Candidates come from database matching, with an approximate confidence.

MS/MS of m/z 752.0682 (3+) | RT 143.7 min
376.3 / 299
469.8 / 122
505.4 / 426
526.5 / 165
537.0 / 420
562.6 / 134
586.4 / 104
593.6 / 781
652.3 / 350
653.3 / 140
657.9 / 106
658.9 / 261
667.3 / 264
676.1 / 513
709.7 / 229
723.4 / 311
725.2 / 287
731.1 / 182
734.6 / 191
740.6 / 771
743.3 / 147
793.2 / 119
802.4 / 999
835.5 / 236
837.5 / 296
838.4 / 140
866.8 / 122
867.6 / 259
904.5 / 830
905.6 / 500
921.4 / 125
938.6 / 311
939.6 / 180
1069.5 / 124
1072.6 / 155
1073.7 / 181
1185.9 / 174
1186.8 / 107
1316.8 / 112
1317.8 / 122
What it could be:
- (tmt)-FEDIGLPALMTNAM(ox)EK(tmt) - 99%
Modifications: a TMT 6/10/11-plex tag on the N-terminus, oxidation on M14 and a TMT 6/10/11-plex tag on K16; Calculated mass: 2253.1791 Da; Error: +1.6 ppm; Matched intensity: 61%; Bonds covered: 10 of 15; Measured neutral mass: 2253.183 Da
Ions assigned:
ion	m/z
y1	376.3
y2	505.4
y3	652.3
y4	723.4
y5	837.5
y6	938.6
y6++	469.8
y7	1069.5
y10++	676.1
b4	734.6
b6	904.5
b8	1072.6
b8++	537.0
b9	1185.9
b9++	593.6
b10	1316.8
b10++	658.9
b11++	709.7
b13-H2O++	793.2
y3 13C	653.3
y5 13C	838.4
b6 13C	905.6
b9 13C	1186.8

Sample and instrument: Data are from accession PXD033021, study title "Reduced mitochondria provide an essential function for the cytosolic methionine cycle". Origin (species): Paratrimastix pyriformis. Experimental condition: material: cells; tmt channels: differential centrifugation subcellular fractions (LOPIT). Proteolysis was carried out with trypsin. The measurements used Orbitrap Fusion as the mass spectrometer and CID for fragmentation. Expect fragment mass errors of up to 0.5 m/z.